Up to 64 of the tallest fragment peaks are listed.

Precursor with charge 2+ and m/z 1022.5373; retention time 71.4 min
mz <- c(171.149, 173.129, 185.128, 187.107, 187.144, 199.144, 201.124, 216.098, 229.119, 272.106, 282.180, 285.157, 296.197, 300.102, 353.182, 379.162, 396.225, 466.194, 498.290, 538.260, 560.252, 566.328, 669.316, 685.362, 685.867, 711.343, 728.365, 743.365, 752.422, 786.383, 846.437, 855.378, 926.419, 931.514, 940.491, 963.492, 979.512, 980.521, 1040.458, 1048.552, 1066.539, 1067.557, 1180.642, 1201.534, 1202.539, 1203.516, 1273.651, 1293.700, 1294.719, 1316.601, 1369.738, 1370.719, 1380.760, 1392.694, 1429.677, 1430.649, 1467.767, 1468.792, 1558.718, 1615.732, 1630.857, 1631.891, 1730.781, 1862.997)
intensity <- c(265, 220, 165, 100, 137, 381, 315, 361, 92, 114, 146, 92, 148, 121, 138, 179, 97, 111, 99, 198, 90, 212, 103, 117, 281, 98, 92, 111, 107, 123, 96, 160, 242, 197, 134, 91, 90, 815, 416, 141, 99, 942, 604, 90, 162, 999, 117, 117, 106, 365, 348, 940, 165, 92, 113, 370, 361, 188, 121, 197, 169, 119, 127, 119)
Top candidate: VVSQYSSLLSPMSVNAVMK[Label:2H(4)], very high, 99%
Mods: a SILAC label on K19; Theoretical neutral mass: 2043.0682 Da; Bonds covered: 10 of 18; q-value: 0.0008; From protein: T-complex protein 1 subunit delta (CCT4, P50991)
Fragment annotation:
a2: 171.149
b2: 199.144
y2: 282.180
int(VNA): 285.157
int(SQY): 379.162
b4-H2O: 396.225
int(SQYS): 466.194
y5: 566.328
y7: 752.422
b8-H2O: 846.437
y9-NH3: 963.492
y9: 980.521
y10: 1067.557
y11: 1180.642
y13: 1380.760
y14: 1467.767
y15: 1630.857

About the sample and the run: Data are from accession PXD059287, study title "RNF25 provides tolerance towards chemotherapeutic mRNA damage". Source species: Homo sapiens. SILAC HAP1 lysates (RIPA, 500 mM NaCl, sonication) pooled 1:1:1, acetone precipitated, trypsin digested; diGly antibody or TiO2 enrichment, SCX fractionation, StageTips; nanoLC C18 55 cm, DDA top15 HCD on Orbitrap. The sample: strain: HAP1; material: cells; dose: 5 µM; time: 4 hours; extract: diGly (ubiquitin remnant) peptide enrichment. Cleaved with trypsin. Fragmentation: HCD; instrument: Q Exactive Plus.